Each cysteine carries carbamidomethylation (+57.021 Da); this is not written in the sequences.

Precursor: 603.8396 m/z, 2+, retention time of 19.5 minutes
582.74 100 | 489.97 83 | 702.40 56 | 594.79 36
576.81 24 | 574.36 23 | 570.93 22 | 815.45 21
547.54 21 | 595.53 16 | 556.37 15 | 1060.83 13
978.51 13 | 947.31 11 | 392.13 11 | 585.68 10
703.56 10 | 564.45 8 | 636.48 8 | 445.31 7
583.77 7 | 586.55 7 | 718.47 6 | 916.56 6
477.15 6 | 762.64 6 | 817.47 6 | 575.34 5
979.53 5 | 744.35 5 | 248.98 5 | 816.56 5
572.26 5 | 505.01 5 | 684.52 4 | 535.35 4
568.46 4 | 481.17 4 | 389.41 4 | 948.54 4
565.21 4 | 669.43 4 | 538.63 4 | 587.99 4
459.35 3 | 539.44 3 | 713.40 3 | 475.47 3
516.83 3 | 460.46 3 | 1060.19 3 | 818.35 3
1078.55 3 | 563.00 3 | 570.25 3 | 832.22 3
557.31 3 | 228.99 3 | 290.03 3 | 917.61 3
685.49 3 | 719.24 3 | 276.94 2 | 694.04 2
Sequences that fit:
  LDYIKENALK, 0.99
Monoisotopic mass: 1205.6656 Da
Bonds covered: 6 of 9
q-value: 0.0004
Protein's organism: Acetobacterium wieringae
Peak assignments: 445.31: y4, 574.36: y5, 702.40: y6, 815.45: y7, 978.51: y8, 489.97: y8(2+), 547.54: y9(2+), 392.13: b3, 556.37: y5-H2O, 744.35: b6-H2O, 477.15: a4, 594.79: prec-H2O(2+), 575.34: y5 iso1, 703.56: y6 iso1, 816.56: y7 iso1, 979.53: y8 iso1

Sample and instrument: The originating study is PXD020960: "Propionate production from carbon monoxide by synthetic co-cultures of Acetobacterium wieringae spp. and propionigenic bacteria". Species listed for the study: Acetobacterium wieringae and Anaerotignum neopropionicum DSM 3847. Recorded for this sample: strain: Acetobacterium wieringae strain JM + Anaerotignum neopropionicum DSM 3847; material: cell pellet; treatment: carbon monoxide with 20 mM acetate; medium: basal medium with 1 mM formate, 0.1 g/L yeast extract, 20 mM acetate, CO/N2/CO2 (50:30:20) headspace; time: day 4; extract: SDS lysate, in-gel trypsin digest; fraction: gel slice 2. The peptides result from digestion with trypsin. Precursors were fragmented using CID; instrument: LTQ Orbitrap. Fragment tolerance: 0.5 m/z.